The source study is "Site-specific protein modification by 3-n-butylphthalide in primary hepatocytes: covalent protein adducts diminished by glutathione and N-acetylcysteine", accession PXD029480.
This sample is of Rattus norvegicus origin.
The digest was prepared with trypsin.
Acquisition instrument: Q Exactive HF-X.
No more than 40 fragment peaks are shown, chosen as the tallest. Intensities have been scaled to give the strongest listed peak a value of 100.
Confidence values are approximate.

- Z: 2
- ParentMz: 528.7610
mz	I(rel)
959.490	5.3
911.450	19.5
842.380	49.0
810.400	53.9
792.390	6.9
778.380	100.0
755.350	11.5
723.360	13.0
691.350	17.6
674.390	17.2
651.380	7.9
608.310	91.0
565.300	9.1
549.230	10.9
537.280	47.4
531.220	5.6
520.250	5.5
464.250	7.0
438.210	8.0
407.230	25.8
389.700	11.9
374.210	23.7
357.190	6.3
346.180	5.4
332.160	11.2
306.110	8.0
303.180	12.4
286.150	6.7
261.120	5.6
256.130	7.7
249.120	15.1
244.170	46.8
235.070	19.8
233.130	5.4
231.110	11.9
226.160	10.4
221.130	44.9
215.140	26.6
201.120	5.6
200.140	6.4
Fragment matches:
y3 +GAR 303.18
y4 +A 374.21
y5 +Y 537.28
y6 +A 608.31
y7 +M(+15.99) 755.35
y8 +S 842.38
b2 +TL 215.14
b5 +SM(+15.99)A 520.25
y3-NH3 286.15
y4-NH3 357.19
y7-CH4SO 691.35
y8-CH4SO 778.38
internal SM(+15.99)A 306.11
Matches:
1. TLSM(+15.99)AYAGAR 99%
PTMs: oxidation on M4; Molecular formula: C44H73N13O15S; Bonds covered: 6 of 9; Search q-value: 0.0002; Measured neutral mass: 1055.507 Da; Order not fixed by the main ion series: T1-L2, G8-R10